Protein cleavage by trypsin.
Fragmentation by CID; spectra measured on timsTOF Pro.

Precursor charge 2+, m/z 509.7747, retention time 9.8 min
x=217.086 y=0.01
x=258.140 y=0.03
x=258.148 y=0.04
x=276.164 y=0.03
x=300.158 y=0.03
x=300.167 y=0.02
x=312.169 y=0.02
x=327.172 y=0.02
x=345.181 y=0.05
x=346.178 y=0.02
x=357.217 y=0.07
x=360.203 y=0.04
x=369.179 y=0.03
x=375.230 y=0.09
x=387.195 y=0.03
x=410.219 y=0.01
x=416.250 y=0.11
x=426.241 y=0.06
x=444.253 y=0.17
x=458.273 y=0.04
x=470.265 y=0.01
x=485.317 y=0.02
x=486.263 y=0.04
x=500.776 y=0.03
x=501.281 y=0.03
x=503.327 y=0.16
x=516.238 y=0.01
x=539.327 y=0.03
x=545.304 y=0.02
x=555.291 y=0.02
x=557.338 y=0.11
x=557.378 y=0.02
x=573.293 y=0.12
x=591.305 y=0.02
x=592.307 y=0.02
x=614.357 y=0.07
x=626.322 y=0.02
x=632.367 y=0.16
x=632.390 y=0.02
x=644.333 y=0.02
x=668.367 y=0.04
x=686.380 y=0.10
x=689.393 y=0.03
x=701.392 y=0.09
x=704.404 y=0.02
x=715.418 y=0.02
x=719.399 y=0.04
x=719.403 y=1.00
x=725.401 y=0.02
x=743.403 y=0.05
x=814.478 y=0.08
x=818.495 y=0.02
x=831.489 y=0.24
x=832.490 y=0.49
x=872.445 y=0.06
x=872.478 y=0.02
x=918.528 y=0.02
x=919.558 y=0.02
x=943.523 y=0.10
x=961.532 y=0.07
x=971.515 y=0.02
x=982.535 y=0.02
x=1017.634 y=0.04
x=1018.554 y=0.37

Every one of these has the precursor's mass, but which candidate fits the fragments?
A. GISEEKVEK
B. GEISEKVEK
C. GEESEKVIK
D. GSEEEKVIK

B, GEISEKVEK. Ion types: b and y; matched: 9 for A, 12 for B, 3 for C and 2 for D.

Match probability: 99%
Matched peaks: y7 at 832.490 | prec at 1018.554 | int SEKV at 444.253 | y5 at 632.367 | y4 at 503.327 | y8-H2O at 943.523 | y6-H2O at 701.392 | y3 at 375.230 | y7-H2O at 814.478 | y3-H2O at 357.217 | y8 at 961.532 | y5-H2O at 614.357 | b8 at 872.445 | b7 at 743.403 | int SEK at 345.181 | y2-H2O at 258.148 | y6(2+) at 360.203 | int EKVE at 486.263 | y6 at 719.399 | b4-H2O at 369.179 | prec-H2O(2+) 13C at 501.281 | b3 at 300.158 | b4 at 387.195 | prec-H2O(2+) at 500.776 | y2 at 276.164 | y4-H2O at 485.317 | int SEK-H2O at 327.172 | b6-H2O at 626.322 | b6 at 644.333 | b7-H2O at 725.401 | b5 at 516.238